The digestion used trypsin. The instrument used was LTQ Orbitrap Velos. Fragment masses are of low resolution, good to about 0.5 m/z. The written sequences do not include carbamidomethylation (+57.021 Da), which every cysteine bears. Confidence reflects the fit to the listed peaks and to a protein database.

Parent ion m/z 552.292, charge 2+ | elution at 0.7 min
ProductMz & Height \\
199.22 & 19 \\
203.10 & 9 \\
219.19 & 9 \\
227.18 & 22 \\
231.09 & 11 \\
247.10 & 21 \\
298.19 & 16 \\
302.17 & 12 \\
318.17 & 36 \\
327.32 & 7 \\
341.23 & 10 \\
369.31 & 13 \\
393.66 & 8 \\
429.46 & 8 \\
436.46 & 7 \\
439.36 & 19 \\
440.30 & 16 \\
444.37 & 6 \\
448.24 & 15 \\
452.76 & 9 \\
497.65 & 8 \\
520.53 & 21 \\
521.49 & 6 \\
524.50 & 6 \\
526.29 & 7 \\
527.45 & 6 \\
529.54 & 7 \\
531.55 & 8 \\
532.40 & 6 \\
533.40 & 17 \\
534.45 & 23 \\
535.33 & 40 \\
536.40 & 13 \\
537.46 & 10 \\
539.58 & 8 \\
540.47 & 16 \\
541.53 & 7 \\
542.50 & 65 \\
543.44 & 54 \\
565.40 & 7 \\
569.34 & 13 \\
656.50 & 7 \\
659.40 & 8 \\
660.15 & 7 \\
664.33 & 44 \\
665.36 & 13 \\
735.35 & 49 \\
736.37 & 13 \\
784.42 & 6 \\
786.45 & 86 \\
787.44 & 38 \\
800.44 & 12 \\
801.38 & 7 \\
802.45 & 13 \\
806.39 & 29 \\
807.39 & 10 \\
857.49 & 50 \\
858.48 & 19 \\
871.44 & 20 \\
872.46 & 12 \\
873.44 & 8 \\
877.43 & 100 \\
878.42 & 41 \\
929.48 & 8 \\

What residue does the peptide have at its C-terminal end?
R, that is, arginine.

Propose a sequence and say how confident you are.
LIAAAESCIR
Confidence in the match: 99%

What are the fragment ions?
199.22 a2, 227.18 b2, 298.19 b3, 341.23 a4, 369.31 b4, 439.36 y8^2, 448.24 y3, 535.33 y4, 536.40 y4 iso1, 569.34 b6, 656.50 b7, 664.33 y5, 665.36 y5 iso1, 735.35 y6, 736.37 y6 iso1, 806.39 y7, 807.39 y7 iso1, 877.43 y8, 878.42 y8 iso1, 929.48 b9

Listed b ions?
b2, b3, b4, b6, b7 and b9.

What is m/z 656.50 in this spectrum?
You are looking at b7 at m/z 656.50, which corresponds to the first 7 residues (LIAAAES), charge 1+.